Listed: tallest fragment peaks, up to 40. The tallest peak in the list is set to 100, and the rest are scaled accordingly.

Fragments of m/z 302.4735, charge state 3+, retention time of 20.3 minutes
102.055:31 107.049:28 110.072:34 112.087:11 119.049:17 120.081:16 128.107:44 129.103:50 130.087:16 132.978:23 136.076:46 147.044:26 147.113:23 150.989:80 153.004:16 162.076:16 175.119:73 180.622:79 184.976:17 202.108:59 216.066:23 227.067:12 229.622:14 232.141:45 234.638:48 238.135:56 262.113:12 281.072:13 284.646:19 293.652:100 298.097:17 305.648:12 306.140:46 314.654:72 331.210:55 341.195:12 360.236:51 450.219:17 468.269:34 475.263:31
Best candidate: NYC[+57.0215]HVGR
Estimated confidence: 99%
Chemical formula: C37H56N14O11S; Theoretical neutral mass: 904.3974 Da; Precursor mass error: +1.4 ppm; Matched intensity: 33%; Organism: Bombyx mori; Neutral mass: 904.399 Da; Residues whose order the peaks leave open: N1-Y2
Annotation: 175.12 y1+, 232.14 y2+, 331.21 y3+, 468.27 y4+, 234.64 y4++, 314.65 y5++, 306.14 y5-NH3++, 110.07 immonium H, 112.09 immonium R-NH3, 136.08 immonium Y

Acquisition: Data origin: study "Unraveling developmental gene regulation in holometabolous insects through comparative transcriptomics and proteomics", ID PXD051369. The sample was taken from Bombyx mori. Sample conditions: material: whole animal; time: pupa, day 3 post-pupation; stage: pupa. Enzyme used for proteolysis: trypsin. Instrument: Orbitrap Exploris 480, HCD.